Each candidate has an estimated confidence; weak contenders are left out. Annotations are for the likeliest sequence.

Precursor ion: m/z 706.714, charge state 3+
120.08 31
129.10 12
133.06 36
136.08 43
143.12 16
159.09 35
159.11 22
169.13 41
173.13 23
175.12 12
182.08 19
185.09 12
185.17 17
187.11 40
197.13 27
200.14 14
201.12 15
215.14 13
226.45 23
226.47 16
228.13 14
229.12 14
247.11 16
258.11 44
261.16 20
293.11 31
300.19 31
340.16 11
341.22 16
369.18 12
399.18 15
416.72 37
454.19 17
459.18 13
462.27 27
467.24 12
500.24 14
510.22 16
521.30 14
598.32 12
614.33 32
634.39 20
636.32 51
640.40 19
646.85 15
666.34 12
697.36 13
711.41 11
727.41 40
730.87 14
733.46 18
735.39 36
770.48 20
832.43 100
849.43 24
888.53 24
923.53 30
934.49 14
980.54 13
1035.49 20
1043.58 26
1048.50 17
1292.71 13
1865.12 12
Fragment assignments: 175.12: y1 +R | 462.27: y4 +TSV | 636.32: y6 +CA | 735.39: y7 +V | 832.43: y8 +P | 416.72: y8++ | 467.24: y9++ +T | 1048.50: y10 +D | 666.34: y13++ +PSV | 187.11: b2 +SV | 300.19: b3 +L | 640.40: b6 +LNI | 730.87: y14-H2O++ | 159.11: a2 | 341.22: LLN internal | 500.24: PSVDT internal | 120.08: imm. F
Likeliest peptide: SVLLNIFPSVDTPVCATSVR
Confidence: 0.99
Modifications: none; Elemental formula: C94H156N24O29S; Backbone bonds with an ion: 11 of 19; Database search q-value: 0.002

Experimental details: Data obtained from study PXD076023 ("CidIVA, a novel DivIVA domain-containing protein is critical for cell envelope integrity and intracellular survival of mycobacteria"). The digesting enzyme was trypsin. For these measurements the instrument was orbitrap and fragmentation was done by HCD.